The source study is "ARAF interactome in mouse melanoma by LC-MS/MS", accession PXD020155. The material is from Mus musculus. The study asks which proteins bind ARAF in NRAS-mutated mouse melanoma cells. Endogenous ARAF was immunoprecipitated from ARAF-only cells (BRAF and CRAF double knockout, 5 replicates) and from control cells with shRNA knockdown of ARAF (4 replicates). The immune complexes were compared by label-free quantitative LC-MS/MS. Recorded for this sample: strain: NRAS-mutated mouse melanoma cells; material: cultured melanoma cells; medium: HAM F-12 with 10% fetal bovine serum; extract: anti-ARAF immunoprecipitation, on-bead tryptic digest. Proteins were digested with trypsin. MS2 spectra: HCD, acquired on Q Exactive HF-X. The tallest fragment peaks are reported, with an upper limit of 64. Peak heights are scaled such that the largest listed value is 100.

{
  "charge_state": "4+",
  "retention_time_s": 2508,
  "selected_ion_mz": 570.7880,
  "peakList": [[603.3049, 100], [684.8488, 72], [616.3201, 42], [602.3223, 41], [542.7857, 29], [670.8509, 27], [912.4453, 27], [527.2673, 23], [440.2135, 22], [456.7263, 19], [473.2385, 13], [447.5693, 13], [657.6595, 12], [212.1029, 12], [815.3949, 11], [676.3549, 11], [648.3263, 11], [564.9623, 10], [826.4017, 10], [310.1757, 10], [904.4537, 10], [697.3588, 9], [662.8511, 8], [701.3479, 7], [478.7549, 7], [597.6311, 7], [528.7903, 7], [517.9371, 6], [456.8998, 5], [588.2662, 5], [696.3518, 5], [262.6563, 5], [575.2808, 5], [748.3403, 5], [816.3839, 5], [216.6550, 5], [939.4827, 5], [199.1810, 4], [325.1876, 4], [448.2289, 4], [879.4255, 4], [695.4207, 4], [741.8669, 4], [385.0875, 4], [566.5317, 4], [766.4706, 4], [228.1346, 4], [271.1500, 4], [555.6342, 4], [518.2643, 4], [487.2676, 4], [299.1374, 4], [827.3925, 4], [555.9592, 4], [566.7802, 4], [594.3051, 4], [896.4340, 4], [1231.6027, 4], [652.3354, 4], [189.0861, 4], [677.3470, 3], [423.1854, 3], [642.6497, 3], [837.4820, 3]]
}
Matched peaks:
y_2: 310.1757
y_3: 473.2385
y_4: 588.2662
y_5: 701.3479
y_6: 815.3949
y_7: 912.4453
y_7 2+: 456.7263
b_2: 271.1500
b_4 2+: 262.6563
b_8 2+: 478.7549
b_9 2+: 542.7857
b_10 2+: 616.3201
b_11 2+: 684.8488
b_11 3+: 456.8998
b_13 3+: 527.2673
b_14 3+: 564.9623
b_15 2+: 904.4537
b_15 3+: 603.3049
b_16 3+: 657.6595
b_8-NH3: 939.4827
precursor-NH3 4+: 566.5317
NP internal: 212.1029
NL internal: 228.1346
PNL internal: 325.1876
PNLD internal: 440.2135
precursor-NH3 4+ isotope: 566.7802
Leading candidate: RNPRPATYQFHPNLDYYK (prob. 99%)
Molecular formula: C105H150N30O28
Mass error: -0.3 ppm
Cleavages seen: 11 of 17
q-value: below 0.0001
Neutral mass: 2279.123 Da
Residues whose order the peaks leave open: R1-N2, P3-R4, P5-Y8, Y17-K18